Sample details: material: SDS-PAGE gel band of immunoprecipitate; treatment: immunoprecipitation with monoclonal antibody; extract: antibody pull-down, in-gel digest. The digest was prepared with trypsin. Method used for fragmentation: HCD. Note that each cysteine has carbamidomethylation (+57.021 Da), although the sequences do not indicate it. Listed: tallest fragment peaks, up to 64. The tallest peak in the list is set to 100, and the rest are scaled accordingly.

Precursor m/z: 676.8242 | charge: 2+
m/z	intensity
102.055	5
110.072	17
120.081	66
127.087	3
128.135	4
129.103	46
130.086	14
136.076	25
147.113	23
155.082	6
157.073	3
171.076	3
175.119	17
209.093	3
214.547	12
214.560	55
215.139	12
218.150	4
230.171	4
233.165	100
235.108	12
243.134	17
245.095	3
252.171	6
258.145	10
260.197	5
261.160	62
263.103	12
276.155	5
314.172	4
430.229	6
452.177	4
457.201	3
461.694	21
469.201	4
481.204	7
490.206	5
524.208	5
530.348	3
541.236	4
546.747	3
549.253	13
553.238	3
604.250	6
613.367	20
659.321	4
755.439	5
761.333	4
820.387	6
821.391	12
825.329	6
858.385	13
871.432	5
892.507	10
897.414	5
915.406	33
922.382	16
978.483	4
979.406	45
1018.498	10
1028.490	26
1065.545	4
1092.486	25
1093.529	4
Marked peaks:
| m/z | ion |
|---|---|
| 102.055 | imm E |
| 120.081 | imm F |
| 127.087 | internal-GP-CO |
| 129.103 | y1-H2O |
| 130.086 | y1-NH3 |
| 147.113 | y1 |
| 155.082 | internal-GP |
| 233.165 | a2 |
| 245.095 | internal-PM(ox) |
| 258.145 | y2-H2O |
| 261.160 | b2 |
| 276.155 | y2 |
| 461.694 | y8^2+ |
| 481.204 | y9-H2O^2+ |
| 490.206 | y9^2+ |
| 546.747 | y10^2+ |
| 549.253 | y5 |
| 761.333 | y7-CH4SO |
| 825.329 | y7 |
| 858.385 | y8-CH4SO |
| 915.406 | y9-CH4SO |
| 922.382 | y8 |
| 979.406 | y9 |
| 1028.490 | y10-CH4SO |
| 1092.486 | y10 |
Possible identities: {"FLLGPM(ox)EGSEEK": "very strong"}
Mods: oxidation on M6
Elemental formula: C59H93N13O21S
Intensity explained: 62%
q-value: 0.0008
Order not fixed by the main ion series: F1-L2, M6-E7, G8-E10